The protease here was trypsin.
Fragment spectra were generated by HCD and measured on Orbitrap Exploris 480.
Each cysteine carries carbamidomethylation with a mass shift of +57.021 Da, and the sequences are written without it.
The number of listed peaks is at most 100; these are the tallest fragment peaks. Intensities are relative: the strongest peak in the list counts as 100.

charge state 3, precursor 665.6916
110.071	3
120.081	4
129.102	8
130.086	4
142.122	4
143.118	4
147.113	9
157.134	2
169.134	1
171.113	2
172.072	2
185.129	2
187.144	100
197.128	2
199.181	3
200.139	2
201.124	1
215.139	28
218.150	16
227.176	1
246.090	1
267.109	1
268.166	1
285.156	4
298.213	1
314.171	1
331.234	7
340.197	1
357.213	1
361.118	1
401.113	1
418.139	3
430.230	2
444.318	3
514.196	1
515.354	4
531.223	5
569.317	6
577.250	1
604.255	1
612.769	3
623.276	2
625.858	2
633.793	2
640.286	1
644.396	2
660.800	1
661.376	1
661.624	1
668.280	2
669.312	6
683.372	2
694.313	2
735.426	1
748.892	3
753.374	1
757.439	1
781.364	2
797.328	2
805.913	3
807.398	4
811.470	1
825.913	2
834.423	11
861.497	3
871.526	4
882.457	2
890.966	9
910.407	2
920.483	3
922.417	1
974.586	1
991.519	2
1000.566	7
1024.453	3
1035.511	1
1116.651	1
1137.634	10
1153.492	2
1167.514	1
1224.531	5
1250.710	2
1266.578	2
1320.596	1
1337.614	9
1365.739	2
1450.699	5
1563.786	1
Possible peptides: {"TIIGNMDIHENLEALIAK": 0.75, "TIIGNMDIHENLEALLAK": 0.20}
Measured neutral mass: 1994.053 Da
Matched peaks (best match): 147.113 is y1; 218.150 is y2; 331.234 is y3; 444.318 is y4; 515.354 is y5; 644.396 is y6; 871.526 is y8; 1000.566 is y9; 1137.634 is y10; 569.317 is y10^2; 1250.710 is y11; 625.858 is y11^2; 1365.739 is y12; 683.372 is y12^2; 748.892 is y13^2; 805.913 is y14^2; 834.423 is y15^2; 890.966 is y16^2; 215.139 is b2; 129.102 is y1-18; 130.086 is y1-17; 200.139 is y2-18; 201.124 is y2-17; 825.913 is y15-17^2; 882.457 is y16-17^2; 197.128 is b2-18; 187.144 is a2; 143.118 is int IG-28; 157.134 is int AL-28; 171.113 is int IG; 172.072 is int GN; 185.129 is int AL; 199.181 is int II-28; 227.176 is int II; 246.090 is int NM; 267.109 is int HE; 285.156 is int IGN; 298.213 is int ALI; 314.171 is int LEA; 361.118 is int NMD; 418.139 is int GNMD; 110.071 is imm. H